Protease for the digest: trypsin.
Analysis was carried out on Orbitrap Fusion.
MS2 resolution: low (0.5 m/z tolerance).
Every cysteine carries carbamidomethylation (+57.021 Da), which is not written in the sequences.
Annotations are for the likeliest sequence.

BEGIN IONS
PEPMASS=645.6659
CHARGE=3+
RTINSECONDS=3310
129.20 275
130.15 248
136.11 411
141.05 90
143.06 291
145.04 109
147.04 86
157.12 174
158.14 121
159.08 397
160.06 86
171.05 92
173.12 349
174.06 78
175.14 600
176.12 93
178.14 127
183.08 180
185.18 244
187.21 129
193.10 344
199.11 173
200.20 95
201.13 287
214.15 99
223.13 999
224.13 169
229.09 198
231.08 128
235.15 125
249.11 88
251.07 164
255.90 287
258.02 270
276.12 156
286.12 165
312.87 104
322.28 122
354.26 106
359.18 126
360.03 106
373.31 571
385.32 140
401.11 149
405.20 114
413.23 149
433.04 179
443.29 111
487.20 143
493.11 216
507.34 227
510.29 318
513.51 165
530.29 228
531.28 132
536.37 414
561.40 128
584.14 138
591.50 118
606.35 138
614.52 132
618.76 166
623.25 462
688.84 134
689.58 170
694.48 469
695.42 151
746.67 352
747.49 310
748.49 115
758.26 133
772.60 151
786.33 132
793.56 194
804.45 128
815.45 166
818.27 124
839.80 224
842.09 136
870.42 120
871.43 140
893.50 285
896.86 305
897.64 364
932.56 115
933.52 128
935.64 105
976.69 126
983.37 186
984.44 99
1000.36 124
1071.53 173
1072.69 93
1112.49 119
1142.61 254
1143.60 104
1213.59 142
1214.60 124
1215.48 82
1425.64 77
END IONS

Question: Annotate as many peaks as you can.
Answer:
y1: 175.14
y2: 276.12
y3: 373.31
y4: 510.29
y4++: 255.90
y5: 623.25
y6: 694.48
y7: 793.56
y9: 935.64
y10++: 561.40
y12++: 688.84
y13++: 746.67
y15++: 839.80
y16++: 896.86
y17++: 932.56
b2: 143.06
b3: 258.02
b9: 1000.36
b10: 1071.53
b10++: 536.37
b11: 1142.61
b14: 1425.64
y1-H2O: 157.12
y5-NH3: 606.35
Imm-W: 159.08
y6 iso1: 695.42
b10 iso1: 1072.69
b11 iso1: 1143.60

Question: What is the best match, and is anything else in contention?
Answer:
1. AADADDRVWAAVALHPTR [99%]